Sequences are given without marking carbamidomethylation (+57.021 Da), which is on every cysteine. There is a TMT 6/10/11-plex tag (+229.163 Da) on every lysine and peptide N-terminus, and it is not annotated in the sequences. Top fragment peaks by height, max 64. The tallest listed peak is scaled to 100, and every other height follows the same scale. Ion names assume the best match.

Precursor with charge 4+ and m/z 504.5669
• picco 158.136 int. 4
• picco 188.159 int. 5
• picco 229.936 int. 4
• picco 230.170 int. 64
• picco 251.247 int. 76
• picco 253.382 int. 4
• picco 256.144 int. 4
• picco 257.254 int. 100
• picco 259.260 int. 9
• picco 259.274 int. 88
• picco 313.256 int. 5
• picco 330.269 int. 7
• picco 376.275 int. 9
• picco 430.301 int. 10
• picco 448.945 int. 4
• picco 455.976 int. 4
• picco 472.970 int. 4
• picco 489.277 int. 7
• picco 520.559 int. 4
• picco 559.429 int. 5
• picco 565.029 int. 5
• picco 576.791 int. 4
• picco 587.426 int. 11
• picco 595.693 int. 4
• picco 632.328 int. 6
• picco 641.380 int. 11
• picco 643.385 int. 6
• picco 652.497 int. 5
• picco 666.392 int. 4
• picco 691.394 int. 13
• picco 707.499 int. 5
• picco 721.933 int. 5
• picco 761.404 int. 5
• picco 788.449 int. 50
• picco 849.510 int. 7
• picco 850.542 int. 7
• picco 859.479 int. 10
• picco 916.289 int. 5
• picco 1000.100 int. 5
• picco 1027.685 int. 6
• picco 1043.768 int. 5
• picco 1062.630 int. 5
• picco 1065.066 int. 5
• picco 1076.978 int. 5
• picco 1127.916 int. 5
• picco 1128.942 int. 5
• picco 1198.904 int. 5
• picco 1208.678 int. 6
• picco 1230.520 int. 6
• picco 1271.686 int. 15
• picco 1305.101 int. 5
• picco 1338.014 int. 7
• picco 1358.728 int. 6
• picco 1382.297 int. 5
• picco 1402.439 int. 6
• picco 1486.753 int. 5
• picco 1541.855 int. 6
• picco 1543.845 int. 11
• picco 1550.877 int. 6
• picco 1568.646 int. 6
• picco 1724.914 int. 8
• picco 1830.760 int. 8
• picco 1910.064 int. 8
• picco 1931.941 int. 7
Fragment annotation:
376.275: y(1)
691.394: y(3)
788.449: y(4)
859.479: y(5)
666.392: y(7)^2
587.426: b(1)
559.429: a(1)
230.170: tag ion
Candidate: KPDKAPWEK [90%]
Modified residues: only the fixed ones
Molecular formula: C83[13C]16H159N17[15N]4O22
Calculated monoisotopic mass: 2014.2387 Da
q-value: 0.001
Precursor neutral mass: 2014.238 Da
Order not fixed by the main ion series: D3-K4, W7-E8

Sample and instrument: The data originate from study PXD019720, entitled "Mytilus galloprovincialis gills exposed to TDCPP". Origin (species): Mytilus galloprovincialis. Sample details: run type: fraction series; material: gills; mixed conditions: control, solvent control (acetone) and TDCPP 10 µg/L at 7 and 28 days; extract: high pH reversed-phase peptide fraction; fraction: fraction 7. The protease here was trypsin. MS/MS acquired on LTQ Orbitrap Elite.